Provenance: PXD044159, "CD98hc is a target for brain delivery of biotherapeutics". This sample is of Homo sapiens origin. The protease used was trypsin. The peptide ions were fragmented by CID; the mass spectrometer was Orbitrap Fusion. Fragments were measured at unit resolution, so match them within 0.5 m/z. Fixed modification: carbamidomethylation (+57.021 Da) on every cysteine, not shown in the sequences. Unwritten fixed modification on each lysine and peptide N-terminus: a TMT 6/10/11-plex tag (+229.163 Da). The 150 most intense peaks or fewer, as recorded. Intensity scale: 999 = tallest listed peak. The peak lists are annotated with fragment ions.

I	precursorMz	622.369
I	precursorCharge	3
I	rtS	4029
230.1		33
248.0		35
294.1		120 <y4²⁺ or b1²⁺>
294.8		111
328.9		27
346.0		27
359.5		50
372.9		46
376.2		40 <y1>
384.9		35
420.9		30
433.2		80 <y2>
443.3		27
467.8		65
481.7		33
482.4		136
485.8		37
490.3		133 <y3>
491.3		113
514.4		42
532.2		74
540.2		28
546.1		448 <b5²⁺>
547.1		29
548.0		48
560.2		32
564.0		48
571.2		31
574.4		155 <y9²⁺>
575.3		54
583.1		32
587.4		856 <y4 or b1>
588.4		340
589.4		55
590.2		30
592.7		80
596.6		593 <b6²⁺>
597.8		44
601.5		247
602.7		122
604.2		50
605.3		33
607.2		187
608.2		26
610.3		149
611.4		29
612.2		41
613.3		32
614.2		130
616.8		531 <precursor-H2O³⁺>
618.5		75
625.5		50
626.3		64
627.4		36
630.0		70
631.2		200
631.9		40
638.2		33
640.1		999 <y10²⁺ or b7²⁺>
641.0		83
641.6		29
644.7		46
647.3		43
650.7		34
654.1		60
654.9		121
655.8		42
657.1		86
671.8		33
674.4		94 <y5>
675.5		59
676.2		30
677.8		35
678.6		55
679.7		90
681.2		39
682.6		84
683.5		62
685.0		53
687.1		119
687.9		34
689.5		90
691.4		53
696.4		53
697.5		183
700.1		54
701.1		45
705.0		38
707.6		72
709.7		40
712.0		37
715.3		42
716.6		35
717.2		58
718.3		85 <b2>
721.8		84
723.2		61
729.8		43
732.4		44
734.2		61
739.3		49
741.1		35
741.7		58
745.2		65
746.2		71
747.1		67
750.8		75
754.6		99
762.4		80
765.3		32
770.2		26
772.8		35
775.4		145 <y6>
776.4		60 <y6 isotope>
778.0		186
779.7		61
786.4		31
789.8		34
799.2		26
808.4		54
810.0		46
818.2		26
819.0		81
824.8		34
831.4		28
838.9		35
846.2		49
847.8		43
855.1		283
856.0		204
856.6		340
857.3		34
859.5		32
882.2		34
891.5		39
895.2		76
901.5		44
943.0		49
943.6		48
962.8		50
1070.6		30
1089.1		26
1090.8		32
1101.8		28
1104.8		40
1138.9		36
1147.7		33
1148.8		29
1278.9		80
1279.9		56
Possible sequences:
#1 KMPFQTSPGGK: 99%
Elemental formula: C76[13C]12H144N17[15N]3O21S; Monoisotopic mass: 1864.0849 Da; Intensity explained: 33%; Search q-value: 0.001; Species: Homo sapiens; Neutral mass: 1864.085 Da; Order not shown by the fragments: K1-M2, P3-Q5, S7-P8